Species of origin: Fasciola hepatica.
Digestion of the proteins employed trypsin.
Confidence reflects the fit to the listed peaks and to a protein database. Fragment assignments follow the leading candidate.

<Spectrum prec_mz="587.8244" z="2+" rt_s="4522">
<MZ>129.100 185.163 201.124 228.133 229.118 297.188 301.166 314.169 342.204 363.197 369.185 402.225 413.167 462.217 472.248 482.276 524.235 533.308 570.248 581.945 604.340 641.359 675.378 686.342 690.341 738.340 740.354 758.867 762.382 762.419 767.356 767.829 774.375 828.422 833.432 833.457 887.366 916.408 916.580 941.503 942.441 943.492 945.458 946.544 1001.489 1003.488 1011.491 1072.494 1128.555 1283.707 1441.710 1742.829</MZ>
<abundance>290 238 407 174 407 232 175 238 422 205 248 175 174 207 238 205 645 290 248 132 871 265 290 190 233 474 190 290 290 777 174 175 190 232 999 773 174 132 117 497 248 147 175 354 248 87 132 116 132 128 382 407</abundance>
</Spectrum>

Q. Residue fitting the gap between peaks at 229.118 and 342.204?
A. Difference 113.086, in line with leucine or isoleucine (L/I) (residue mass 113.084).

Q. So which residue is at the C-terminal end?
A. That is arginine (R).

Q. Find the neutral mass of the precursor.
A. Mass (neutral) 1173.634 Da, computed as (m/z − 1.00728) × 2.

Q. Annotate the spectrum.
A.
363.197: y3+
533.308: y5+
604.340: y6+
675.378: y7+
762.419: y8+
833.457: y9+
946.544: y10+
229.118: b2+
342.204: b3+
201.124: a2+

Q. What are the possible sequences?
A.
1. DLLASAAAVSTR, very high